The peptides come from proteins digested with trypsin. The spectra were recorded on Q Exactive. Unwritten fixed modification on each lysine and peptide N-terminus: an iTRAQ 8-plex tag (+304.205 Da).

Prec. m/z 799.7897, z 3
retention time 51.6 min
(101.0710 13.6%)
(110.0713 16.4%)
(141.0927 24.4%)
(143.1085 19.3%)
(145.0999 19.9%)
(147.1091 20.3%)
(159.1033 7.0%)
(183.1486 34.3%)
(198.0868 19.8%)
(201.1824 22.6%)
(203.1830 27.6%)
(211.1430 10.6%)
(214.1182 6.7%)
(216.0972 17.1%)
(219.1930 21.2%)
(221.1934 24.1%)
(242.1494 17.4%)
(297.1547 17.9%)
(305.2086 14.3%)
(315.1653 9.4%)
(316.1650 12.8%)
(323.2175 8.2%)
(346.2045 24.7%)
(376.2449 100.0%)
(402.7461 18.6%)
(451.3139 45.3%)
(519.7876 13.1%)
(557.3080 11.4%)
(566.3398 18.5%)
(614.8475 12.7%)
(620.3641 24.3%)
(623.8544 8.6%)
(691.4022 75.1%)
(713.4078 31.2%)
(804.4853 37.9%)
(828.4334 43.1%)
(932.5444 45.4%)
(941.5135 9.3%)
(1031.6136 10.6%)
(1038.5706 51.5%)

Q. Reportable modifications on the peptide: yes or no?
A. Yes. Present: deamidation on N13.

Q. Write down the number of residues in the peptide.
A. 16 residues in total.

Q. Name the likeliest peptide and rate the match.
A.
1. APFALQVNTLPLN[Deamidated]FDK | very strong, 99%

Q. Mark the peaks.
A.
y1	451.3139
y2	566.3398
y3	713.4078
y4	828.4334
y5	941.5135
y6	1038.5706
y6^2+	519.7876
b1	376.2449
b3	620.3641
b4	691.4022
b5	804.4853
b6	932.5444
b7	1031.6136
int(LP-28)	183.1486
int(NT-18)	198.0868
int(LP)	211.1430
int(VN)	214.1182
int(NT)	216.0972
int(LQ)	242.1494
int(VNT-18)	297.1547
int(VNT)	315.1653
int(PFA)	316.1650
imm(Q)	101.0710
cleaved tag	305.2086

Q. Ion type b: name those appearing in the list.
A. b1, b3, b4, b5, b6 and b7.

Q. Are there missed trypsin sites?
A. No missed cleavages.